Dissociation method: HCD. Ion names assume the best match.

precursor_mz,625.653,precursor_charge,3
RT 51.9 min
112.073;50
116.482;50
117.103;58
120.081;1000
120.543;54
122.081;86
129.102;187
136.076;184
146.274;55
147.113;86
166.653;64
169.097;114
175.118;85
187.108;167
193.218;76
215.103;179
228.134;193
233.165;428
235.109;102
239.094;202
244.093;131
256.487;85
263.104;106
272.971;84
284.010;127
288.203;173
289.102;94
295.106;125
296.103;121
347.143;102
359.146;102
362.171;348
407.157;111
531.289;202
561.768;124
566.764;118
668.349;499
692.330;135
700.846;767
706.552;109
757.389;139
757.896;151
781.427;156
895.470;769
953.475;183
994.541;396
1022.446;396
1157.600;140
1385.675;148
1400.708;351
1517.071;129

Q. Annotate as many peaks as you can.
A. 120.081 = immonium F; 136.076 = immonium Y; 175.118 = y1; 187.108 = a2; 215.103 = b2; 228.134 = IN internal; 235.109 = DF-CO internal; 244.093 = NE internal; 263.104 = DF internal; 288.203 = y2; 362.171 = b3; 407.157 = NEY internal; 531.289 = y4; 668.349 = y5; 692.330 = y11-NH3++; 700.846 = y11++; 757.389 = y12++; 757.896 = y12++ isotope; 781.427 = y6; 895.470 = y7; 994.541 = y8; 1157.600 = y9; 1400.708 = y11

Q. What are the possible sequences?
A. VDFINEYVNLHNELR (99%)

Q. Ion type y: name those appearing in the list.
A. y1, y2, y4, y5, y6, y7, y8, y9, y11 and y12.